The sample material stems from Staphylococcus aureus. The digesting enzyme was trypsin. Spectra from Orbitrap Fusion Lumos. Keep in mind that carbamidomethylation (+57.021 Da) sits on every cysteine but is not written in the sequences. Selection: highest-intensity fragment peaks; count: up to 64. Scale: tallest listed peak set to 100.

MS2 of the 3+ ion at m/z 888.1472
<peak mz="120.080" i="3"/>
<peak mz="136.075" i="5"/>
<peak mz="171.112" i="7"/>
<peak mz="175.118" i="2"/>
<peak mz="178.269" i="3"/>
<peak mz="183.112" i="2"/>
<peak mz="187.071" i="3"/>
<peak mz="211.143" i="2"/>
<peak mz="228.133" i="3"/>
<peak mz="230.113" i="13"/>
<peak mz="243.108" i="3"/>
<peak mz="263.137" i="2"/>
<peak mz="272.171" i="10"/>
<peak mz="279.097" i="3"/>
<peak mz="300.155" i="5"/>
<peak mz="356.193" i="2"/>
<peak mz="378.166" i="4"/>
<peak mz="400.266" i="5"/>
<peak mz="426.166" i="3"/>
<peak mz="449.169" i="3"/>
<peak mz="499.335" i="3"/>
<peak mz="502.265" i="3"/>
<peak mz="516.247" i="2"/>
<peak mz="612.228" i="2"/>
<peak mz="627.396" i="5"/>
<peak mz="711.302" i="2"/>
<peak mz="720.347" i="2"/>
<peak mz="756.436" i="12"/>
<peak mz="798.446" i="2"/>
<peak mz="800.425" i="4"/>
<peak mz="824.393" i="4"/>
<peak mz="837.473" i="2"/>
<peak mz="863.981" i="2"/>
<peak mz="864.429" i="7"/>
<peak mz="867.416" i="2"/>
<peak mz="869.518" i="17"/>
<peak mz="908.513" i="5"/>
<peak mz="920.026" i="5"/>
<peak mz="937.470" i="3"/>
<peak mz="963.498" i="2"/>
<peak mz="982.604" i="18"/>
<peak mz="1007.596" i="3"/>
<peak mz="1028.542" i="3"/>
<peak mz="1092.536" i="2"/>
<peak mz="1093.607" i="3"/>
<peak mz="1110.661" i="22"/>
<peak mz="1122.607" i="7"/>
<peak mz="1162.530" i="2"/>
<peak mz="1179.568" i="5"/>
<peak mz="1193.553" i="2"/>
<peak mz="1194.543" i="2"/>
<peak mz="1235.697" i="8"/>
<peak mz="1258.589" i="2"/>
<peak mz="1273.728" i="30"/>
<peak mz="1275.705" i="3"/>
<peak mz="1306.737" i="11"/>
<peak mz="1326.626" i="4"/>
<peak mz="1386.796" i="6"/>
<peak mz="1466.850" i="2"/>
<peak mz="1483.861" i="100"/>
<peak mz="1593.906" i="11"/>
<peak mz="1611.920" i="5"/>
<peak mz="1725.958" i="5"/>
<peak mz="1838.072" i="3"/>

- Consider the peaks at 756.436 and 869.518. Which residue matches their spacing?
  The residue matching the gap of 113.082 is leucine or isoleucine (L/I), residue mass 113.084.

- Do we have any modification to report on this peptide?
  No, there is none to report.

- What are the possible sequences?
  #1 IGEFDYVLNQPLYQLIEQVKPR	99%

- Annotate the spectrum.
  [(120.080, "immonium F"), (136.075, "immonium Y"), (171.112, "b2+"), (175.118, "y1+"), (187.071, "int(GE)"), (211.143, "int(PL)"), (228.133, "int(LN)"), (243.108, "int(NQ)"), (263.137, "int(YV)"), (272.171, "y2+"), (279.097, "int(DY)"), (300.155, "b3+"), (356.193, "int(LNQ)"), (378.166, "int(DYV)"), (400.266, "y3+"), (426.166, "int(FDY)"), (449.169, "int(GEFD)"), (499.335, "y4+"), (502.265, "int(QPLY)"), (627.396, "y5+"), (756.436, "y6+"), (869.518, "y7+"), (920.026, "y15++"), (937.470, "b8+"), (982.604, "y8+"), (1110.661, "y9+"), (1162.530, "b10-NH3+"), (1179.568, "b10+"), (1273.728, "y10+"), (1483.861, "y12+"), (1593.906, "y13-H2O+"), (1611.920, "y13+"), (1725.958, "y14+")]
Probably co-isolated: ENNIAIDVAFTSLLTR, charge 2, m/z 888.98; its peaks: y8+ 908.513, y10+ 1122.607, y11+ 1235.697, y12+ 1306.737